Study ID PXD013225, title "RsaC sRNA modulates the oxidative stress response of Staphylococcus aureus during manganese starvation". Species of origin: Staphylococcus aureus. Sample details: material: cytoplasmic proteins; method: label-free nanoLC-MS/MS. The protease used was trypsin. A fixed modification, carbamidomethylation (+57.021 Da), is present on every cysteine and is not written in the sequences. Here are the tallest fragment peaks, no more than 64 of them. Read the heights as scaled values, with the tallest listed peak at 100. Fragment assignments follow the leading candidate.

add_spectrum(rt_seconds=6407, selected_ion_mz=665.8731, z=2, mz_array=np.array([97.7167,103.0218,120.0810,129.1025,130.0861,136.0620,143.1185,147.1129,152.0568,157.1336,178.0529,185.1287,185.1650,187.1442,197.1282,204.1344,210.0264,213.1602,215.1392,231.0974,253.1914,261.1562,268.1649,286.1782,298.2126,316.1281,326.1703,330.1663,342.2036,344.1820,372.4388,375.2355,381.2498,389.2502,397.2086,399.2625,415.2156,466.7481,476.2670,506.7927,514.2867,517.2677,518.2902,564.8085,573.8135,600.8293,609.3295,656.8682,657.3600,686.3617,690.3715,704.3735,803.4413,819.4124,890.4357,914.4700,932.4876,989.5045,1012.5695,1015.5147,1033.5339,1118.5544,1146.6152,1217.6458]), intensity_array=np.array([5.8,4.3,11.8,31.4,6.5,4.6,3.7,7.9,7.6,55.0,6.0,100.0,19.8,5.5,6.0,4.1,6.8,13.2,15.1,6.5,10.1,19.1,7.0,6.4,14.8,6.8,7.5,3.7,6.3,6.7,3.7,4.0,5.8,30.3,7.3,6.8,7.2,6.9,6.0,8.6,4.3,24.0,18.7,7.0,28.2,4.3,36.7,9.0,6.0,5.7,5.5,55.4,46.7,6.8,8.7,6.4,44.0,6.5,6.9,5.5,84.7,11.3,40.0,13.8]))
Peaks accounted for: 147.1129 y1, 204.1344 y2, 261.1562 y3, 389.2502 y4, 518.2902 y5, 704.3735 y6, 803.4413 y7, 932.4876 y8, 466.7481 y8²⁺, 1033.5339 y9, 517.2677 y9²⁺, 1146.6152 y10, 573.8135 y10²⁺, 1217.6458 y11, 609.3295 y11²⁺, 185.1287 b2, 298.2126 b3, 399.2625 b4, 129.1025 y1-H2O, 130.0861 y1-NH3, 686.3617 y6-H2O, 914.4700 y8-H2O, 1015.5147 y9-H2O, 564.8085 y10-H2O²⁺, 381.2498 b4-H2O, 157.1336 a2, 656.8682 parent-H2O²⁺, 657.3600 parent-NH3²⁺, 187.1442 internal LT-CO, 197.1282 internal LT-H2O, 215.1392 internal LT, 231.0974 internal TE, 268.1649 internal ALT-H2O, 286.1782 internal ALT, 316.1281 internal WE, 326.1703 internal LTE-H2O, 330.1663 internal TEV, 344.1820 internal LTE, 415.2156 internal ALTE
Top hit: IALTEVWEKGGK - confident, 99%
PTMs: none | Formula: C61H99N15O18 | Explained intensity: 81% | Backbone bonds with an ion: 11 of 11 | Protein's organism: Staphylococcus aureus | Precursor neutral mass: 1329.732 Da